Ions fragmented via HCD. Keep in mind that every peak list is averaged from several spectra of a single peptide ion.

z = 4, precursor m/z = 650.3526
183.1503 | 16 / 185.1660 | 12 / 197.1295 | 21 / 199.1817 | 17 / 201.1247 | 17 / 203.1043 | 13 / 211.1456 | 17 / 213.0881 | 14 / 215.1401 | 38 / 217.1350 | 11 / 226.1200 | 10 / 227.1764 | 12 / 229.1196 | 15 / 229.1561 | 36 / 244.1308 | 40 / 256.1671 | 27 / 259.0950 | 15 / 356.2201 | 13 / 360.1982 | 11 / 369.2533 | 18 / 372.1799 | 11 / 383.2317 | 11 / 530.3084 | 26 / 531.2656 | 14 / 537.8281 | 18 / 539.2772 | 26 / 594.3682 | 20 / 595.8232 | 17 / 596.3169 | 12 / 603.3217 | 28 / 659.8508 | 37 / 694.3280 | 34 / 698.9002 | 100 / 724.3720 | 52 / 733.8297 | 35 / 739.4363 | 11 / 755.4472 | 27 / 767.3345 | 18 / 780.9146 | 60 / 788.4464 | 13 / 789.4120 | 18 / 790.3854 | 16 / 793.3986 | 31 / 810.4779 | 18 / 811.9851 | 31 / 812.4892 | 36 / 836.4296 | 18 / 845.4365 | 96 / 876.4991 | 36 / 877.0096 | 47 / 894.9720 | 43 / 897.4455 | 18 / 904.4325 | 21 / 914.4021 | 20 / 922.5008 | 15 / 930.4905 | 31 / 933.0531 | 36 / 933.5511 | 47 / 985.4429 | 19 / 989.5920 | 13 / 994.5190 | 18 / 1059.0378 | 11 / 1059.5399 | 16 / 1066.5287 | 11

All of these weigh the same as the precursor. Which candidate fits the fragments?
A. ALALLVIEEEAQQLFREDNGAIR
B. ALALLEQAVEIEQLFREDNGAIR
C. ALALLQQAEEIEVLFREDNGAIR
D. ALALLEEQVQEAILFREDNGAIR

B - ALALLEQAVEIEQLFREDNGAIR.

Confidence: 0.99
Assigned peaks: 530.3084 [y5] | 539.2772 [y9^2+] | 595.8232 [y10^2+] | 659.8508 [y11^2+] | 724.3720 [y12^2+] | 780.9146 [y13^2+] | 845.4365 [y14^2+] | 894.9720 [y15^2+] | 994.5190 [y17^2+] | 1059.0378 [y18^2+] | 256.1671 [b3] | 369.2533 [b4] | 739.4363 [b7] | 810.4779 [b8] | 1059.5399 [y9-H2O] | 836.4296 [y14-H2O^2+] | 356.2201 [int. LLE] | 372.1799 [int. EIE] | 596.3169 [y10^2+ iso1]